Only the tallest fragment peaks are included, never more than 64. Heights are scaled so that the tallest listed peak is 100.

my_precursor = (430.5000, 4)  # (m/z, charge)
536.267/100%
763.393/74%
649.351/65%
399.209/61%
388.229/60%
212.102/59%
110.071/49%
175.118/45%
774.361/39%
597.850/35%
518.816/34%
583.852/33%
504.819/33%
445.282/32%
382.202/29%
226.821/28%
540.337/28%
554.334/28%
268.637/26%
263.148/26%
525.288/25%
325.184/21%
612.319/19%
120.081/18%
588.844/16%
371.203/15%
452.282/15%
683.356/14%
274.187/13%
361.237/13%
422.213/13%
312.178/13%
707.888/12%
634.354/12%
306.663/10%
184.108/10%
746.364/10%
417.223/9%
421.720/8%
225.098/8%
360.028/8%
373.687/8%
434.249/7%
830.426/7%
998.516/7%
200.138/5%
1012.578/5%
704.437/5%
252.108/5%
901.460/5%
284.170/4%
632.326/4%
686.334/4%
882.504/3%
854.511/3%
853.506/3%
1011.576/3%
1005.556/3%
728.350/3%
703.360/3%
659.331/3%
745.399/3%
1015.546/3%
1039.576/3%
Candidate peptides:
#1 (tmtpro)-FIRPAFASHNVR [high, 99%]
PTMs: a TMTpro tag on the N-terminus | Molecular formula: C73[13C]7H124N22[15N]2O18 | Calculated monoisotopic mass: 1717.9701 Da | Mass error: +0.5 ppm | Share of listed intensity explained: 40% | Bonds covered: 10 of 11 | Organism: Bdellovibrio bacteriovorus | Measured neutral mass: 1717.971 Da | Stretches of unproven order: I2-R3
Annotation: 110.07 immonium H, 120.08 immonium F, 175.12 y(1), 263.15 y(4)^2+, 274.19 y(2), 306.66 y(5)^2+, 361.24 b(3)^2+, 371.20 y(3)-17, 388.23 y(3), 445.28 b(5)^2+, 452.28 b(1), 518.82 b(6)^2+, 525.29 y(4), 554.33 b(7)^2+, 588.84 b(8)-18^2+, 597.85 b(8)^2+, 612.32 y(5), 634.35 y(11)^2+, 683.36 y(6), 704.44 b(3)-17, 830.43 y(7), 901.46 y(8), 998.52 y(9)

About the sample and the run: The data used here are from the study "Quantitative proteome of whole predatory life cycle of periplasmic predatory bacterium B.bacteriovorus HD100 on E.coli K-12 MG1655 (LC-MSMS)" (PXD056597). Species sampled: Bdellovibrio bacteriovorus HD100. Enzyme used for proteolysis: trypsin. Instrument: Orbitrap Fusion Lumos.